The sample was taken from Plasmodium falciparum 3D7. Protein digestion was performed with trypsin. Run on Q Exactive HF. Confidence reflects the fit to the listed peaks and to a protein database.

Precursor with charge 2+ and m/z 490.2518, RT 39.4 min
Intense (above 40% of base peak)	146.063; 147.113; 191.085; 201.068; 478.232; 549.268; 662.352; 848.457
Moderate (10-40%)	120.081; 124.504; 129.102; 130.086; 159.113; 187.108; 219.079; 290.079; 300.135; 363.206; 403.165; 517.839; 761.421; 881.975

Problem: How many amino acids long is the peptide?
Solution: Its length is 9 residues.

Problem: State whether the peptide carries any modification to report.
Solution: Negative.

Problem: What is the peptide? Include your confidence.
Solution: MSVLADCLK
Probability: 0.99

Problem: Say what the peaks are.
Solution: 129.102 (y1-H2O) | 130.086 (y1-NH3) | 147.113 (y1) | 159.113 (internal SV-CO) | 187.108 (internal SV) | 191.085 (a2) | 201.068 (b2-H2O) | 219.079 (b2) | 290.079 (internal ADC) | 300.135 (b3-H2O) | 363.206 (y3) | 403.165 (internal LADC) | 478.232 (y4) | 549.268 (y5) | 662.352 (y6) | 761.421 (y7) | 848.457 (y8)

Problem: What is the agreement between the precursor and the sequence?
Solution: Against the calculated m/z of 490.2512, the error is +1.2 ppm.